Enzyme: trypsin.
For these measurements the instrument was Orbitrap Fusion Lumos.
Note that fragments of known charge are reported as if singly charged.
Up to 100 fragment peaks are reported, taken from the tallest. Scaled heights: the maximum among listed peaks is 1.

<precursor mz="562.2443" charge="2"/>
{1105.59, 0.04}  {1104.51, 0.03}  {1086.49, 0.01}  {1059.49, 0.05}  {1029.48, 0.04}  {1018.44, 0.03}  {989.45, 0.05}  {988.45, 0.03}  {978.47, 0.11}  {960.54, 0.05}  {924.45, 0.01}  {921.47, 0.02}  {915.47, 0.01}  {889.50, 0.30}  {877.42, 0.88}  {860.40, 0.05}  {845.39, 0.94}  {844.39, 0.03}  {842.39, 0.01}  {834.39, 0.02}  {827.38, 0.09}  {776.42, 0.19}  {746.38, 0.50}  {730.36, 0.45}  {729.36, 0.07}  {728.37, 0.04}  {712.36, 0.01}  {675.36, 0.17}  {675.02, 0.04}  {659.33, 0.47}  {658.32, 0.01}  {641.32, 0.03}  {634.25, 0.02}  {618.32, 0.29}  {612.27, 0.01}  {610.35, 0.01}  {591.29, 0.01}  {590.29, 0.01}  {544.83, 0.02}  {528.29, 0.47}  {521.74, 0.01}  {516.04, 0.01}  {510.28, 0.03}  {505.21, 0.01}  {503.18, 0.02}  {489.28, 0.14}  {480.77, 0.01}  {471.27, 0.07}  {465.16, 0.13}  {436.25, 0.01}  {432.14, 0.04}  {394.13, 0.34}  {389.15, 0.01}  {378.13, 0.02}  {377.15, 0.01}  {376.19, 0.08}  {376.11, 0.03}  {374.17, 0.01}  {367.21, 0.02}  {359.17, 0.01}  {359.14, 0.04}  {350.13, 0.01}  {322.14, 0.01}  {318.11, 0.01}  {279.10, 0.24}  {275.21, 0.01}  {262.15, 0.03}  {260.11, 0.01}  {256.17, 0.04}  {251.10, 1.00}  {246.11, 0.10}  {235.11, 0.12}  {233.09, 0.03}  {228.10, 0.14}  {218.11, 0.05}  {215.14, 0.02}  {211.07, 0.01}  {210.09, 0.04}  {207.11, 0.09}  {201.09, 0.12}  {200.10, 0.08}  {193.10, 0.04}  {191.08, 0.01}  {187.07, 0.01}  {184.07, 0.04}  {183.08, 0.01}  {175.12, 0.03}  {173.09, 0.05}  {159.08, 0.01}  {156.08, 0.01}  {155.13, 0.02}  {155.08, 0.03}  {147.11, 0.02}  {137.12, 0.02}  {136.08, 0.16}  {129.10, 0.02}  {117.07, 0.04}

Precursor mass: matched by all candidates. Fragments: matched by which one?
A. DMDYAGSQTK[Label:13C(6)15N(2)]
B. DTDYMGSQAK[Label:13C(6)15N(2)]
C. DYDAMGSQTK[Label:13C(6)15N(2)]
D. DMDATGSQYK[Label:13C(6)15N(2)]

Candidate C, DYDAMGSQTK[Label:13C(6)15N(2)]. b and y ion matches: 5 for A, 1 for B, 10 for C and 3 for D.

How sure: confident
Matched peaks:
136.08 → immonium Y
137.12 → y1-18
155.13 → y1
159.08 → DA-28 internal
187.07 → DA internal
251.10 → a2
256.17 → y2
260.11 → AMG internal
279.10 → b2
318.11 → DAM internal
350.13 → YDA internal
367.21 → y3-17
374.17 → GSQT internal
376.11 → b3-18
394.13 → b3
465.16 → b4
471.27 → y4
510.28 → y5-18
528.29 → y5
641.32 → y6-18
659.33 → y6
712.36 → y7-18
730.36 → y7
827.38 → y8-18
845.39 → y8